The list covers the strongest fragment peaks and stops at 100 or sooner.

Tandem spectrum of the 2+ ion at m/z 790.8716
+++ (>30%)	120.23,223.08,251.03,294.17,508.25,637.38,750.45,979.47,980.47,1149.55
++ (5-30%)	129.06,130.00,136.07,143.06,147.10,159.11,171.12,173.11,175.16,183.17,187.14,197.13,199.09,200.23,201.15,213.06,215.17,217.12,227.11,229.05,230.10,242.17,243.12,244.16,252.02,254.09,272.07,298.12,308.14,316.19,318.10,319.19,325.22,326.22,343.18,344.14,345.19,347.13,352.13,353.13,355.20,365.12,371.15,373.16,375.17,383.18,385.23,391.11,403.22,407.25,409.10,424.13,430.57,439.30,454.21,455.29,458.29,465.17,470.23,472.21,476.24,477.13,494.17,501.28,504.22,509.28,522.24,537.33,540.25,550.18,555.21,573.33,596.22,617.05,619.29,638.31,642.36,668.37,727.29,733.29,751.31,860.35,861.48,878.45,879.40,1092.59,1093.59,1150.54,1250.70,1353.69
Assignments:
y1 147.10
y2 294.17
y3 407.25
y4 508.25
y5 637.38
y6 750.45
y7 878.45
y8 979.47
y9 1092.59
y10 1149.55
b2 251.03
y1-H2O 129.06
y5-H2O 619.29
y7-NH3 861.48
b4-H3PO4 391.11
b5-H3PO4 504.22
b7-H3PO4 733.29
a2 223.08
y4+i 509.28
y5+i 638.31
y6+i 751.31
y7+i 879.40
y8+i 980.47
y9+i 1093.59
y10+i 1150.54
Assignment: FCT[Phospho]GLTQIETLFK (good)
Mods: phosphorylation on T3; Formula: C69H110N15O23PS; Theoretical neutral mass: 1579.7357 Da; Precursor mass error: -4.5 ppm; Share of listed intensity explained: 43%; Backbone bonds with an ion: 11 of 12; Protein match: Creatine kinase B-type (Ckb, P07335); Location: 253-265; Measured neutral mass: 1579.729 Da

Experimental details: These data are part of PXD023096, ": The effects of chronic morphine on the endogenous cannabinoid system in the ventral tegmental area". Sample from Rattus norvegicus. Experimental condition: strain: Sprague Dawley; material: ventral tegmental area tissue; extract: RIPA lysate, SDS-PAGE in-gel trypsin digest. Tandem mass spectra were obtained on Orbitrap Fusion Lumos. Expect fragment mass errors of up to 0.5 m/z.